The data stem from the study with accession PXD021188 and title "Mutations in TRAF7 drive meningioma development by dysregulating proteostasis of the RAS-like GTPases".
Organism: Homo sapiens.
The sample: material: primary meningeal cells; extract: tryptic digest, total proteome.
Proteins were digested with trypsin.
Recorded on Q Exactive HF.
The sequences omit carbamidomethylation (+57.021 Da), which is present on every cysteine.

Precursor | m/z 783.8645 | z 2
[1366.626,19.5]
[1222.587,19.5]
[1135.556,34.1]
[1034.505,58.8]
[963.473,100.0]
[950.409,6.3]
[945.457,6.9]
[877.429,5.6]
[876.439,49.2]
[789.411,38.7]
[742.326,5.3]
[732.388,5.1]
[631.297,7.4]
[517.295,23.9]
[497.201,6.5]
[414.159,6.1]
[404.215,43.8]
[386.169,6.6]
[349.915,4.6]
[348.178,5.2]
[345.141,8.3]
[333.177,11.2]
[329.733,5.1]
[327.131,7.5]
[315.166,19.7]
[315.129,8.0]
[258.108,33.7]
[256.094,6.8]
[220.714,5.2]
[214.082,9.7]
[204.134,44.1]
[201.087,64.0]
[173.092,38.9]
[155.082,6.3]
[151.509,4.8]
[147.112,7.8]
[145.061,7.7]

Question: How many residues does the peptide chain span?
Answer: 17 residues in total.

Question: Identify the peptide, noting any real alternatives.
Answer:
1) AEGSSTASSGSQLAEGK - near certain, 99%

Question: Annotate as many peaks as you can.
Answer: internal-GS 145.061, y1 147.112, a2 173.092, b2 201.087, y2 204.134, b3 258.108, y3-H2O 315.166, b4-H2O 327.131, y3 333.177, b4 345.141, y4 404.215, b5-H2O 414.159, y5 517.295, y7 732.388, y8 789.411, y9 876.439, y10-H2O 945.457, y10 963.473, y11 1034.505, y12 1135.556, y13 1222.587

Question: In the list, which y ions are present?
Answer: y1, y2, y3, y4, y5, y7, y8, y9, y10, y11, y12 and y13.

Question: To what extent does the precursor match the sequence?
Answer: theoretical_mz=783.8657; error=-1.6 ppm.